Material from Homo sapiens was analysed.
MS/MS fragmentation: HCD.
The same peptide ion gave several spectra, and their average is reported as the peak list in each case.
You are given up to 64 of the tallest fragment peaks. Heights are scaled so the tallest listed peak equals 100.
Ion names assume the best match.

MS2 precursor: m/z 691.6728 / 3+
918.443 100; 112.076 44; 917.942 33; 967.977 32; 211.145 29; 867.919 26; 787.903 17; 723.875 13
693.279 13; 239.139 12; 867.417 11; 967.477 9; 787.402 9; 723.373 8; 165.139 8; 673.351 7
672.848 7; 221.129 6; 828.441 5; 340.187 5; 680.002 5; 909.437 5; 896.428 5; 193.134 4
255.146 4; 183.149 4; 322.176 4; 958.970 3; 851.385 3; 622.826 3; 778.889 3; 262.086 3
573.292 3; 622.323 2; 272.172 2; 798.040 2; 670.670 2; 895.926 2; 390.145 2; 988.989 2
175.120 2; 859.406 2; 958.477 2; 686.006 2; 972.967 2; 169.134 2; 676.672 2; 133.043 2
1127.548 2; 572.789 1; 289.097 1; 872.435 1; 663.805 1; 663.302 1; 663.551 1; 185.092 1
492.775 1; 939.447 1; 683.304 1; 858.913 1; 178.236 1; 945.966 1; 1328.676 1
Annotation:
175.120 y1 +R
272.172 y2 +P
828.441 y7
492.775 y8 2+ +R
572.789 y9 2+ +C[Carbamidomethyl]
622.323 y10 2+ +V
672.848 y11 2+ +T
723.373 y12 2+ +T
787.402 y13 2+ +Q
867.417 y14 2+ +C[Carbamidomethyl]
917.942 y15 2+ +T
967.477 y16 2+ +V
239.139 b2 +[Acetyl]-PV
340.187 b3 +T
255.146 y2-NH3
1127.548 y9-NH3
778.889 y13-NH3 2+
909.437 y15-NH3 2+
958.477 y16-H2O 2+
958.970 y16-NH3 2+
221.129 b2-H2O
322.176 b3-H2O
663.302 b11-NH3 2+
112.076 a1
211.145 a2
262.086 internal-TC[Carbamidomethyl]
289.097 internal-C[Carbamidomethyl]Q
390.145 internal-TC[Carbamidomethyl]Q
133.043 Imm-C(cam)
622.826 y10 2+ isotope
663.805 b11-NH3 2+ isotope
673.351 y11 2+ isotope
723.875 y12 2+ isotope
Potential peptides:
- [Acetyl]-PVTC[Carbamidomethyl]QTTVC[Carbamidomethyl]RPVTC[Carbamidomethyl]VPR (prob. 99%)
Intensity explained: 50%; Residues whose order the peaks leave open: P11-V15